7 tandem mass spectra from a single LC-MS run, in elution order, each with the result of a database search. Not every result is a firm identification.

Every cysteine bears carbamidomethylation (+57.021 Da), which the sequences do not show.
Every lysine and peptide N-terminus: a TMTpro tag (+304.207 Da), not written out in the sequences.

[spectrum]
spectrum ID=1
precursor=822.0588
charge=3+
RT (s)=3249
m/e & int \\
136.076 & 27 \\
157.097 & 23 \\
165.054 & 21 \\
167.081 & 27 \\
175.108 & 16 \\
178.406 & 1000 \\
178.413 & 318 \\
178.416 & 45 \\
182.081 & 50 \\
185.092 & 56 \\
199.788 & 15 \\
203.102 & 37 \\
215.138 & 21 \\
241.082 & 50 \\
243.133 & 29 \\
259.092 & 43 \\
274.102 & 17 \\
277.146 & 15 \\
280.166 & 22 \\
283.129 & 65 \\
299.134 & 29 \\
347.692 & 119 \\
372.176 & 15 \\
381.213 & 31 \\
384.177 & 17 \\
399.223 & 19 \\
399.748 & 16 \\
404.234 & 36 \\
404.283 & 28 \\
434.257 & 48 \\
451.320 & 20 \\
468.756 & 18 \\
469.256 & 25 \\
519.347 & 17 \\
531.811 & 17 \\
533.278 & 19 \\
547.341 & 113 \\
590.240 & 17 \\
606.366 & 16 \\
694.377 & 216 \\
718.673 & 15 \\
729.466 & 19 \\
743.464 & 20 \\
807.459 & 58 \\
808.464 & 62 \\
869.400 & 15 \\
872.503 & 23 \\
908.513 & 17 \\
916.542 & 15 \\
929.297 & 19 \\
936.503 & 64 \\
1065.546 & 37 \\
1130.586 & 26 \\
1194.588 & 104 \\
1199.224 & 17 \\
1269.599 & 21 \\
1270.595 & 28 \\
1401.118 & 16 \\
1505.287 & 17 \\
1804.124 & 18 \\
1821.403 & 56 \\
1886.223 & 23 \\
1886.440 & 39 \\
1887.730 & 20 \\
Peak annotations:
imm Y: 136.076
y1: 182.081
internal-SGE: 274.102
y2: 283.129
internal-LEE: 372.176
y3: 384.177
internal-PSIT: 399.223
b1: 434.257
a2: 519.347
b2: 547.341
b3: 694.377
b4-CH4SO: 743.464
b4: 807.459
b5-CH4SO: 872.503
a5: 908.513
b5: 936.503
b6: 1065.546
b7-CH4SO: 1130.586
b7: 1194.588
Suggested sequence: EIM[Oxidation]LEEEPSITSGESQTTY (99%)
Precursor mass error: +0.4 ppm | Intensity explained: 27% | Bonds covered: 10 of 18 | Termini: one end was not made by the enzyme

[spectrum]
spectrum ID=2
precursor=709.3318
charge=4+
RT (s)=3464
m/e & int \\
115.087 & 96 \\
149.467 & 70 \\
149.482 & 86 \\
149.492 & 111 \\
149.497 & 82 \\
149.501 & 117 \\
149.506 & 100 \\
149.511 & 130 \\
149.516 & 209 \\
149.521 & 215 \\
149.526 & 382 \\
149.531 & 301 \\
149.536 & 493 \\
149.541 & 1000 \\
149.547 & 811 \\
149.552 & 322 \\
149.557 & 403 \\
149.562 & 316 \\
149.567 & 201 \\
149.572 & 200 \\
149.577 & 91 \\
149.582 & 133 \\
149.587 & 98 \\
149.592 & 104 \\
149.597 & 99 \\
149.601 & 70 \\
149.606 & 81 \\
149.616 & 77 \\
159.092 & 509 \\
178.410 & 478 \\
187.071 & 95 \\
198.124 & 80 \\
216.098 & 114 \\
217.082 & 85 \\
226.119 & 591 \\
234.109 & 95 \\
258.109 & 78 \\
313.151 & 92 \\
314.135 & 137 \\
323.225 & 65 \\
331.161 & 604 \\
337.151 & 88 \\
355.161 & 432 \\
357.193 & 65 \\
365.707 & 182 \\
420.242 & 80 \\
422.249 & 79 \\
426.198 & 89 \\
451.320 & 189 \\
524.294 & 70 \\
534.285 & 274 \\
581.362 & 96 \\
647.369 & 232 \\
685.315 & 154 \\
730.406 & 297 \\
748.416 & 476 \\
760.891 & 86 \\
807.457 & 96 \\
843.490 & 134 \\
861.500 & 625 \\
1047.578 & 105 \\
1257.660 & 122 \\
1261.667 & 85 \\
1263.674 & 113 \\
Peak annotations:
imm W: 159.092
y2-H2O: 216.098
y2-NH3: 217.082
y2: 234.109
internal-AGE: 258.109
y3-H2O: 313.151
y3-NH3: 314.135
y3: 331.161
internal-PQE-H2O: 337.151
internal-PQE: 355.161
b1: 420.242
internal-EAPQ: 426.198
b2: 534.285
b3: 647.369
y6: 685.315
b4-H2O: 730.406
b4: 748.416
b5-H2O: 843.490
b5: 861.500
b6: 1047.578
Suggested sequence: DNLTLWTADNAGEEGGEAPQEPQS as its M+1 isotope (75%); or DNLTLWTADN[Deamidated]AGEEGGEAPQEPQS (15%)
The extra dalton could be deamidation or an isotope peak.

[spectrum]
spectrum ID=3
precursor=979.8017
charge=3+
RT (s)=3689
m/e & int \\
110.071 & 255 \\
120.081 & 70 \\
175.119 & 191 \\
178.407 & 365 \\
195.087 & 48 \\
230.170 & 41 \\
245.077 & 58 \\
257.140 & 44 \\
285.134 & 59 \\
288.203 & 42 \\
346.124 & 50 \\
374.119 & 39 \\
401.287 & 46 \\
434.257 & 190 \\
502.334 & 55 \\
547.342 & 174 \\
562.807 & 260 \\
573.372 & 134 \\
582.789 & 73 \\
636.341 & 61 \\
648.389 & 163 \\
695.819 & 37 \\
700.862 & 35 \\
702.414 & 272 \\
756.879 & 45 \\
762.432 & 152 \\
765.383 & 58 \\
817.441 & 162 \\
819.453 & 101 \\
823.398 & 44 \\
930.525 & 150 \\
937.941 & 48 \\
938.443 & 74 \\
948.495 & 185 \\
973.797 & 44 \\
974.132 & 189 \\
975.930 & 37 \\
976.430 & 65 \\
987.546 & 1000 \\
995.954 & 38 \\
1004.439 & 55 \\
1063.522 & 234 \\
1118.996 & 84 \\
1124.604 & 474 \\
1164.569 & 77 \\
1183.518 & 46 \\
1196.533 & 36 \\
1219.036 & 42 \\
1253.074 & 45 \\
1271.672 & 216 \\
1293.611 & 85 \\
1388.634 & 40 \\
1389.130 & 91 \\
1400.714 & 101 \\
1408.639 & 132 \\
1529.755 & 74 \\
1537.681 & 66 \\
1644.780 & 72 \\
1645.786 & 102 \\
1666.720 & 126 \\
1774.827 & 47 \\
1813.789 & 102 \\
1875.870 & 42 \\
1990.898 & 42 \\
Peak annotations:
imm H: 110.071
imm F: 120.081
y1: 175.119
internal-HG: 195.087
internal-ED: 245.077
internal-FH-CO: 257.140
internal-FH: 285.134
y2: 288.203
internal-EDT: 346.124
internal-EDE: 374.119
y3: 401.287
b1: 434.257
y4: 502.334
b2: 547.342
y10^2: 562.807
y5: 573.372
y11^2: 636.341
b3: 648.389
y12^2: 700.862
y6: 702.414
b4: 762.432
y13^2: 765.383
y7: 817.441
b5: 819.453
y8: 930.525
y16^2: 937.941
y16^2 iso1: 938.443
b6: 948.495
precursor-H2O^3: 973.797
precursor-NH3^3: 974.132
b14^2: 975.930
b14^2 iso1: 976.430
y9: 987.546
b15^2: 1004.439
b7: 1063.522
y10: 1124.604
b8: 1164.569
y11: 1271.672
b9: 1293.611
y12: 1400.714
b10: 1408.639
y13: 1529.755
b11: 1537.681
y14: 1644.780
y14 iso1: 1645.786
b12: 1666.720
b13: 1813.789
Suggested sequence: ELTNGEDTEDEEFHGLDEATLLR (99%)
Precursor mass error: -0.5 ppm | Intensity explained: 85% | Bonds covered: 22 of 22 | Termini: one end was not made by the enzyme

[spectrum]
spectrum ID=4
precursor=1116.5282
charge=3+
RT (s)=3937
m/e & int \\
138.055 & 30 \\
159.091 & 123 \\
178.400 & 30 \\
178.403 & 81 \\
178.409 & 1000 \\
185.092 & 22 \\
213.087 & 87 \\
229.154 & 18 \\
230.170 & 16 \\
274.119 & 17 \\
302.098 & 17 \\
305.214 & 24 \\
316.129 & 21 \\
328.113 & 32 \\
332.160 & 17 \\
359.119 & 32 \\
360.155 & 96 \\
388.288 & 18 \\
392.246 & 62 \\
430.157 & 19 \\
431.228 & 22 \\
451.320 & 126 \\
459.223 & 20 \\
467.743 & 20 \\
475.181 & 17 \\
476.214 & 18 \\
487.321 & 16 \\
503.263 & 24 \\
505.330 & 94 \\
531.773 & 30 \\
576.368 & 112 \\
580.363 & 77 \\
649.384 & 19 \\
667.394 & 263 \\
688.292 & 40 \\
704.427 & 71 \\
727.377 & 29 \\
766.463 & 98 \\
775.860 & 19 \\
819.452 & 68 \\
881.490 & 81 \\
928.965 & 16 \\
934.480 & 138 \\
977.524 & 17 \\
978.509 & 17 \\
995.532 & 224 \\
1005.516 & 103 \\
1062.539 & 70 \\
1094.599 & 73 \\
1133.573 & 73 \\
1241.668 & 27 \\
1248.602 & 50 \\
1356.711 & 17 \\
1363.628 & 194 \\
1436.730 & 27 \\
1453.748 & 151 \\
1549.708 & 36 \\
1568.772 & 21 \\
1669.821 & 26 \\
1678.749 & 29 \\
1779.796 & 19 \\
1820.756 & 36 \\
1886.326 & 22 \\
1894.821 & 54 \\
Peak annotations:
imm W: 159.091
internal-DP-CO: 185.092
internal-DP: 213.087
internal-DDA: 302.098
intact tag: 305.214
internal-WE: 316.129
internal-DPD: 328.113
internal-QDD: 359.119
internal-PDF: 360.155
b1: 392.246
internal-AQDD: 430.157
y1: 451.320
internal-PDFV: 459.223
internal-DPDF: 475.181
internal-DFVN: 476.214
b2-H2O: 487.321
b2: 505.330
b3: 576.368
y2: 580.363
y3-H2O: 649.384
y3: 667.394
internal-PDFVND: 688.292
b4: 704.427
y10^2: 727.377
y4: 766.463
b5: 819.452
y5: 881.490
b6: 934.480
y6-H2O: 977.524
y6-NH3: 978.509
y6: 995.532
b7: 1005.516
b8: 1062.539
y7: 1094.599
b9: 1133.573
y8: 1241.668
b10: 1248.602
b11: 1363.628
y10-NH3: 1436.730
y10: 1453.748
b12: 1549.708
y11: 1568.772
y12: 1669.821
b13: 1678.749
b14: 1779.796
b15: 1894.821
Suggested sequence: SIAQDDAGADDWETDPDFVNDVSEK (99%)
Precursor mass error: +0.5 ppm | Intensity explained: 68% | Bonds covered: 23 of 24 | Termini: one end was not made by the enzyme

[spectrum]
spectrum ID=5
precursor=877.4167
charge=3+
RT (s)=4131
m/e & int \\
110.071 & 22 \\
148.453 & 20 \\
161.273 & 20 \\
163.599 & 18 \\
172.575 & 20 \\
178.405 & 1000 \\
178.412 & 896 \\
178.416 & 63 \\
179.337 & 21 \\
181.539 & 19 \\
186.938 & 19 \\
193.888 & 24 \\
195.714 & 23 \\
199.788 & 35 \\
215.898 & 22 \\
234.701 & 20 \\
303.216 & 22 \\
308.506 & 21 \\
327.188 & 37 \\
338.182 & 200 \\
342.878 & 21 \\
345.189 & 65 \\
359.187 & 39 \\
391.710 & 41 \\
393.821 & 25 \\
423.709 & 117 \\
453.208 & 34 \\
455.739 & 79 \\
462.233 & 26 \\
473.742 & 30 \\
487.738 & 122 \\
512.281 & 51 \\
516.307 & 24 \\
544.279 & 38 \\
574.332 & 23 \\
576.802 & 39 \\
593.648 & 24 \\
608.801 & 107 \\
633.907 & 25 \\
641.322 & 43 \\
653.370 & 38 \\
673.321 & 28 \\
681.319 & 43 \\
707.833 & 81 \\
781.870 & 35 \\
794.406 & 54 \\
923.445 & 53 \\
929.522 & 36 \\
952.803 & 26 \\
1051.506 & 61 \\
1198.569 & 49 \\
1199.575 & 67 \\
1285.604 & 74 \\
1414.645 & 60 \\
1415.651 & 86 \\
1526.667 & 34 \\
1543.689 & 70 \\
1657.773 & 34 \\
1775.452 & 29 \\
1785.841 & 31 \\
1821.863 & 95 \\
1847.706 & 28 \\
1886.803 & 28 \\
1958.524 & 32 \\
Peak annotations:
imm H: 110.071
y2: 338.182
b3^2: 359.187
b4^2: 423.709
y3: 453.208
b5^2: 487.738
b2-CH4SO: 516.307
b6^2: 544.279
b7^2: 608.801
b3-CH4SO: 653.370
b8^2: 673.321
y5: 681.319
y11^2: 707.833
y6: 794.406
y7: 923.445
y8: 1051.506
y9: 1198.569
b7-NH3: 1199.575
y10: 1285.604
y11: 1414.645
b9-NH3: 1415.651
y12-NH3: 1526.667
y12: 1543.689
Suggested sequence: M[Oxidation]QHEQLEESFQELVEDYR (99%)
Precursor mass error: -0.3 ppm | Intensity explained: 32% | Bonds covered: 13 of 17 | Termini: one end was not made by the enzyme

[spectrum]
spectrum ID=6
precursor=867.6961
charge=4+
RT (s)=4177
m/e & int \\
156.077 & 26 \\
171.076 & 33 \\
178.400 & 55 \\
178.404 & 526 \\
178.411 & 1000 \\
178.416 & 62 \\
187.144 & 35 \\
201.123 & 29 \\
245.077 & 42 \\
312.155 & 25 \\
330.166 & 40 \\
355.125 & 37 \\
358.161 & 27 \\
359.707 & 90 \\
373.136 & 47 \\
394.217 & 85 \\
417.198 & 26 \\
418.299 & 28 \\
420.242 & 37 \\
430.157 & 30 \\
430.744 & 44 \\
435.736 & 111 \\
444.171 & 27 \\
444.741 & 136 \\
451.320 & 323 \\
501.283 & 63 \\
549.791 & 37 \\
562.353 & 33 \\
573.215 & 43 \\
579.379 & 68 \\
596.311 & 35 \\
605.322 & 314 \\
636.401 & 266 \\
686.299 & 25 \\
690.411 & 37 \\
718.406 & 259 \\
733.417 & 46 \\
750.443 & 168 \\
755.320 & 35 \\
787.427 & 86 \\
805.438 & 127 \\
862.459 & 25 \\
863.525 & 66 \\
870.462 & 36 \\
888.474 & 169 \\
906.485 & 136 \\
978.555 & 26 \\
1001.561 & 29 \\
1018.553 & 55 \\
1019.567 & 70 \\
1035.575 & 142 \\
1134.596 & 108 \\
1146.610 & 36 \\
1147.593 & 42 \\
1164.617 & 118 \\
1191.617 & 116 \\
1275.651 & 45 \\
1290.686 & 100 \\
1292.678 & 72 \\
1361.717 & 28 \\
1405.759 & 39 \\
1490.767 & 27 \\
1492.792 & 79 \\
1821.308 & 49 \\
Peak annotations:
internal-LS: 201.123
internal-DE: 245.077
internal-ELS-H2O: 312.155
internal-ELS: 330.166
internal-EQD-H2O: 355.125
internal-DEL: 358.161
internal-EQD: 373.136
b1: 420.242
internal-QEGD: 430.157
internal-AEQD: 444.171
y1: 451.320
y2-NH3: 562.353
y2: 579.379
b3: 605.322
y3: 636.401
a4: 690.411
b4: 718.406
y4-NH3: 733.417
y4: 750.443
b5-H2O: 787.427
b5: 805.438
y5: 863.525
b6-H2O: 888.474
b6: 906.485
y6: 978.555
b7-H2O: 1001.561
y7-NH3: 1018.553
b7: 1019.567
y7: 1035.575
y8-H2O: 1146.610
y8-NH3: 1147.593
y8: 1164.617
y9-NH3: 1275.651
y9: 1292.678
y10: 1405.759
y11: 1492.792
Suggested sequence: N[Deamidated]GQLSTINGVAEQDELSLQEGDLNGQK as its M+1 isotope (90%)
Intensity explained: 52% | Bonds covered: 17 of 26

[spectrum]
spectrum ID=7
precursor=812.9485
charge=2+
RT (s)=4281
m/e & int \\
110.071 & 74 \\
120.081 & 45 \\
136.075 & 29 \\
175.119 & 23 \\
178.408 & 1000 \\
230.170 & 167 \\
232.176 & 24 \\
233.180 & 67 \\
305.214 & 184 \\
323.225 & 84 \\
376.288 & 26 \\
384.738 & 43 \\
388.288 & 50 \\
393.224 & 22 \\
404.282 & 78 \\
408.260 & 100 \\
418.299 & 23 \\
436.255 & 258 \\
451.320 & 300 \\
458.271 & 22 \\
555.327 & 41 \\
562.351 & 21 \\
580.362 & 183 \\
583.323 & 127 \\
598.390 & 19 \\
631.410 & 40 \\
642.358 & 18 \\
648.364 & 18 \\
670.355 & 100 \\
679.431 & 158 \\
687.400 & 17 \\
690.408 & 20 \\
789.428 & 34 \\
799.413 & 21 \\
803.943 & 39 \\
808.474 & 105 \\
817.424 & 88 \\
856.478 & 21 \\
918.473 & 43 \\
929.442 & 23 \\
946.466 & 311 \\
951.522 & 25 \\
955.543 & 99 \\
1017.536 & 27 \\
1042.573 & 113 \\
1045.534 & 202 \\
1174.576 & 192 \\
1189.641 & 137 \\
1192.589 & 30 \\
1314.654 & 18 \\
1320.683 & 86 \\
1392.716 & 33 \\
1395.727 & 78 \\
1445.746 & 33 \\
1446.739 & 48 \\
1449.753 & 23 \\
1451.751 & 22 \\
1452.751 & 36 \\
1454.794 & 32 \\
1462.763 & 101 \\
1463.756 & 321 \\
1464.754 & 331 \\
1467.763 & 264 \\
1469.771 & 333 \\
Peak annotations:
imm F: 120.081
intact tag: 305.214
a1: 408.260
b1: 436.255
y1: 451.320
a2: 555.327
y2-H2O: 562.351
y2: 580.362
b2: 583.323
a3: 642.358
b3: 670.355
y3: 679.431
a4: 789.428
b4-H2O: 799.413
precursor-H2O^2: 803.943
y4: 808.474
b4: 817.424
a5: 918.473
b5: 946.466
y5: 955.543
a6: 1017.536
y6: 1042.573
b6: 1045.534
b7: 1174.576
y7: 1189.641
Suggested sequence: MFSFEVEK (99%)
Precursor mass error: -0.2 ppm | Intensity explained: 44% | Bonds covered: 7 of 7 | Termini: one end was not made by the enzyme

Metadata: In terms of species, the sample is from Homo sapiens. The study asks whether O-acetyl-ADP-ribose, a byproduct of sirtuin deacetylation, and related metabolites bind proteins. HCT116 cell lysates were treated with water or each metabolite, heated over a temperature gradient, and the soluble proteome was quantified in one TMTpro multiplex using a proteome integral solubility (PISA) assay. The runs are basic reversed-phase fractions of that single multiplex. Experimental condition: strain: HCT116; material: cell lysate; extract: soluble fraction after 48-58 °C heat gradient; multiplexed treatments: water control, O-acetyl-ADP-ribose, ADP-ribose, nicotinamide, NAD, AMP (1 mM each). Cleaved with trypsin. MS2 spectra: HCD, acquired on Orbitrap Fusion Lumos.